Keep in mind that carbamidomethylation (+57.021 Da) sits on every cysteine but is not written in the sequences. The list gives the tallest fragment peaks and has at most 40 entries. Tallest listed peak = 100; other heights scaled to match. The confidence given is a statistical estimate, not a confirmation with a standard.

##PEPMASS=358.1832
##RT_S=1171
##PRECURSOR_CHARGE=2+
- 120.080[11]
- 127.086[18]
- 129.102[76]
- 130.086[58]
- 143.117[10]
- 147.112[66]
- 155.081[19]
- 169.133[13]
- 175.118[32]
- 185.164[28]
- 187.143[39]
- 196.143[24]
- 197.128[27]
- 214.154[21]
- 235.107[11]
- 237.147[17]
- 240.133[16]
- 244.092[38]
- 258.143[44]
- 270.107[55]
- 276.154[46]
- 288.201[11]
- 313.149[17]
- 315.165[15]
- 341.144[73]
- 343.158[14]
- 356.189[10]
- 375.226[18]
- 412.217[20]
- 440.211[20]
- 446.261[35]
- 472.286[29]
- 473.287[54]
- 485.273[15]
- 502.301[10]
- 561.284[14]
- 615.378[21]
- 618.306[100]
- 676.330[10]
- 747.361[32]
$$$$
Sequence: PGDAVEK
ID confidence: near certain
Mods: none; Intensity explained: 62%; Bonds covered: 6 of 6; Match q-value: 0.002; Protein: RNA cytidine acetyltransferase (NAT10, Q9H0A0); Species: Homo sapiens; Observed mass: 714.352 Da; Order taken from the database: none
Labelled peaks: [(127.086, "a2"), (129.102, "y1-H2O"), (130.086, "y1-NH3"), (147.112, "y1"), (155.081, "b2"), (244.092, "int(GDA)"), (258.143, "y2-H2O"), (270.107, "b3"), (276.154, "y2"), (313.149, "a4"), (341.144, "b4"), (343.158, "int(GDAV)"), (375.226, "y3"), (412.217, "a5"), (440.211, "b5"), (446.261, "y4"), (561.284, "y5"), (618.306, "y6")]

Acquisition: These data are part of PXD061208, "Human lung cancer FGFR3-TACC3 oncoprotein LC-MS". Taxonomy: Homo sapiens. Experimental condition: strain: A549; material: cell lysate immunoprecipitate; genotype: FGFR3 overexpression; extract: anti-FLAG immunoprecipitation. Digestion of the proteins employed trypsin. The mass spectrometer used was Orbitrap Exploris 480, with HCD as the fragmentation method.